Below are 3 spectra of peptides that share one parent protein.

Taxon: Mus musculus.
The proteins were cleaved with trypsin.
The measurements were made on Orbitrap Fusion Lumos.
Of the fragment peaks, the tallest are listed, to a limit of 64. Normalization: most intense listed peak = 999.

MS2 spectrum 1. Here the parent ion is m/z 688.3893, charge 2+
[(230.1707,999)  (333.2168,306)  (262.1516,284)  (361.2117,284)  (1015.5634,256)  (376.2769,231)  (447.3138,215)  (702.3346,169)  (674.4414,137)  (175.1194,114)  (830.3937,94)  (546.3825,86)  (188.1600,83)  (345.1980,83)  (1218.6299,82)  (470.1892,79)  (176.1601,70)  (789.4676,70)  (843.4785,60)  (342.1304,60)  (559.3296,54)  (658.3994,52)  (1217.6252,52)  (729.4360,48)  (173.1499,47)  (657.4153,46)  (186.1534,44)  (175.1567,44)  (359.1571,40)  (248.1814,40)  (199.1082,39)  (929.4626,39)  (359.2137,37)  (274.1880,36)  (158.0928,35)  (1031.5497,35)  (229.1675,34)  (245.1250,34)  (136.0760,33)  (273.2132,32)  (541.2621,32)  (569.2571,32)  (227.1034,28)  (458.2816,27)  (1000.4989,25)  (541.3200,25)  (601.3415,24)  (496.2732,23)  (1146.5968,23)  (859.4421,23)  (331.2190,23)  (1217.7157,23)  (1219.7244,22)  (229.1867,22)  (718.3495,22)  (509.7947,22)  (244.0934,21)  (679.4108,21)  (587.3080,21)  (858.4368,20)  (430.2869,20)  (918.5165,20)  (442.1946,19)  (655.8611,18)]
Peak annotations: 376.2769 y1 | 447.3138 y2 | 546.3825 y3 | 674.4414 y4 | 789.4676 y5 | 918.5165 y6 | 1015.5634 y7 | 361.2117 b1 | 587.3080 b3 | 702.3346 b4 | 830.3937 b5 | 929.4626 b6 | 1000.4989 b7 | 430.2869 y2-NH3 | 657.4153 y4-NH3 | 333.2168 a1 | 342.1304 internal PED | 470.1892 internal PEDQ | 569.2571 internal PEDQV | 230.1707 tag ion
Candidate peptides:
  [+229.1629]-MPEDQVAK[+229.1629]	99%
Probably mixed in: [+229.1629]-DLTVANVGDSR [z=2] - 175.1194 y1 | 262.1516 y2 | 458.2816 b2 | 559.3296 b3 | 658.3994 b4 | 718.3495 y7 | 729.4360 b5 | 843.4785 b6 | 1031.5497 y10

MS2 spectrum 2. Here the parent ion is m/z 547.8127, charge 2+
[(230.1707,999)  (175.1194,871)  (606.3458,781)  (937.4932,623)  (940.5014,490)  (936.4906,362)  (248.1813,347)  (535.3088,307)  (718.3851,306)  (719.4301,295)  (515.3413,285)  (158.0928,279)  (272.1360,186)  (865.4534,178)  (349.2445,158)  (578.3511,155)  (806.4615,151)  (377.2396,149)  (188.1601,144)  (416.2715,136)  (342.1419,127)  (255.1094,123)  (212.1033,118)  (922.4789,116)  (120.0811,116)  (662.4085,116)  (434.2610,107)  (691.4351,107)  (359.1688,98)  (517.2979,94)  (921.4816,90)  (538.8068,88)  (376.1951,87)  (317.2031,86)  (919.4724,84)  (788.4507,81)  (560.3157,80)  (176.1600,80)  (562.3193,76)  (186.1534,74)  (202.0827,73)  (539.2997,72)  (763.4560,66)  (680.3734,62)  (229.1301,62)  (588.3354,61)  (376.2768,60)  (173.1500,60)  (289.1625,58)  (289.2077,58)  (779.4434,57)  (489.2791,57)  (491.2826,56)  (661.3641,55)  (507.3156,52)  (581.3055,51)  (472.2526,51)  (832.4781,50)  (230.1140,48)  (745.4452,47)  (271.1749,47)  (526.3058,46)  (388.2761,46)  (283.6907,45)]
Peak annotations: 175.1194 y1 | 289.1625 y2 | 376.1951 y3 | 489.2791 y4 | 560.3157 y5 | 661.3641 y6 | 718.3851 y7 | 377.2396 b1 | 434.2610 b2 | 535.3088 b3 | 606.3458 b4 | 719.4301 b5 | 806.4615 b6 | 158.0928 y1-NH3 | 272.1360 y2-NH3 | 359.1688 y3-NH3 | 472.2526 y4-NH3 | 517.2979 b3-H2O | 588.3354 b4-H2O | 788.4507 b6-H2O | 349.2445 a1 | 507.3156 a3 | 578.3511 a4 | 691.4351 a5 | 538.8068 p-H2O 2+ | 539.2997 p-NH3 2+ | 202.0827 internal SN | 212.1033 internal GTA-H2O | 230.1140 internal GTA | 120.0811 immonium F | 230.1707 tag ion
Candidate peptides:
  [+229.1629]-FGTALSNR	99%

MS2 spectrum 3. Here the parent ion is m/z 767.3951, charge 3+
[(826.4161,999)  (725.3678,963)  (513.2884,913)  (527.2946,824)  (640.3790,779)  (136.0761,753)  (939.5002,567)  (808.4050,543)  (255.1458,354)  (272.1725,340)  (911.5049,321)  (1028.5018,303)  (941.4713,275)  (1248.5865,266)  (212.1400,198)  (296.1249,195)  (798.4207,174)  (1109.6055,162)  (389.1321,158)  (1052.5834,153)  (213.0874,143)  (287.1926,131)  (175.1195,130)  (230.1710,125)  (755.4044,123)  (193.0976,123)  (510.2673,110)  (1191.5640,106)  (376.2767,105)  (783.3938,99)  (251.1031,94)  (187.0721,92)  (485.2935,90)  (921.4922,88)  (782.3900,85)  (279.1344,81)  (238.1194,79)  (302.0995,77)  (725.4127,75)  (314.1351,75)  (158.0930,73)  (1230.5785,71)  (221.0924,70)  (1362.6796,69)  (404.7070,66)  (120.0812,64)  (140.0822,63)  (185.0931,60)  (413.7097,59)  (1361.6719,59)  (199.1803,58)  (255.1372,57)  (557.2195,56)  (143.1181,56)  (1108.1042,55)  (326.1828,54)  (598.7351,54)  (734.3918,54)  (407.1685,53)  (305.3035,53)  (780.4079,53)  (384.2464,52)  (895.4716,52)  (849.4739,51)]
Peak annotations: 175.1195 y1 | 272.1725 y2 | 527.2946 y5 | 640.3790 y6 | 755.4044 y7 | 941.4713 y9 | 1028.5018 y10 | 1191.5640 y11 | 1248.5865 y12 | 1361.6719 y13 | 287.1926 b1 | 384.2464 b2 | 513.2884 b3 | 725.3678 b5 | 826.4161 b6 | 939.5002 b7 | 1052.5834 b8 | 1109.6055 b9 | 158.0930 y1-NH3 | 255.1458 y2-NH3 | 326.1828 y3-NH3 | 510.2673 y5-NH3 | 1230.5785 y12-H2O | 808.4050 b6-H2O | 921.4922 b7-H2O | 485.2935 a3 | 798.4207 a6 | 911.5049 a7 | 185.0931 internal PS | 187.0721 internal GE | 193.0976 internal GY-CO | 213.0874 internal PD | 221.0924 internal GY | 251.1031 internal YS | 296.1249 internal PDT-H2O | 302.0995 internal GED | 314.1351 internal PDT | 389.1321 internal SGED | 136.0761 immonium Y | 230.1710 tag ion | 1362.6796 y13 isotope
Candidate peptides:
  [+229.1629]-GPEPDTIIGYSGEDLPSAPR	99%

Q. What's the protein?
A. Neurofascin (Nfasc, Q810U3).

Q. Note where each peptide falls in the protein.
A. FGTALSNR (124-131), MPEDQVAK (527-534), GPEPDTIIGYSGEDLPSAPR (810-829).

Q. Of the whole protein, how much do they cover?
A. The peptides include 36 of the 1240 residues of the protein (3%).